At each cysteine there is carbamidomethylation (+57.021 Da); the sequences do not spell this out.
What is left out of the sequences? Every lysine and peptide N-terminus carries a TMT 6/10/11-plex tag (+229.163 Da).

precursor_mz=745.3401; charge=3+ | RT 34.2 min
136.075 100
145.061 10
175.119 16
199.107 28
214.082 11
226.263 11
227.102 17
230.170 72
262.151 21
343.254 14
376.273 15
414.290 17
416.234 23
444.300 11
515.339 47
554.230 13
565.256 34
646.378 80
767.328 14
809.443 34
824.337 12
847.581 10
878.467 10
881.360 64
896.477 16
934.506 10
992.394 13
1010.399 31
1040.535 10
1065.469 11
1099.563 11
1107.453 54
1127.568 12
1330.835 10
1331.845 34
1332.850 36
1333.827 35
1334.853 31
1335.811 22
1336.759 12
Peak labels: 175.119: y1+ +R, 262.151: y2+ +S, 565.256: y5+ +SSE, 824.337: y8+ +GSD, 881.360: y9+ +G, 1010.399: y10+ +E, 1107.453: y11+ +P, 554.230: y11++, 343.254: b1+ +L, 414.290: b2+ +A, 515.339: b3+ +T, 646.378: b4+ +M, 809.443: b5+ +Y, 896.477: b6+ +S, 1040.535: b8+ +SG, 1127.568: b9+ +S, 992.394: y10-H2O+, 878.467: b6-H2O+, 1099.563: a9+, 145.061: internal-SG, 199.107: internal-PE-CO, 227.102: internal-PE, 136.075: immonium Y, 230.170: whole tag
Candidate peptides:
1) LATMYSSGSPEGGSDSSESR - 99%
Precursor error: -1.0 ppm; Protein: E3 ubiquitin-protein ligase HECTD1 (HECTD1, Q9ULT8); Position in protein: 702-721; Measured neutral mass: 2232.998 Da; Order not shown by the fragments: S7-G8, G13-D15, S16-E18

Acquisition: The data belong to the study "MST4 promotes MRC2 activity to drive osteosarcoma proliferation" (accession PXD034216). The biological source of the sample is Homo sapiens. Experimental condition: strain: SaOS-2; material: osteosarcoma cells; tmt mix: MST4 overexpression and empty vector control, three replicates each. Protein cleavage by trypsin. MS/MS on Orbitrap Fusion, fragmentation by HCD.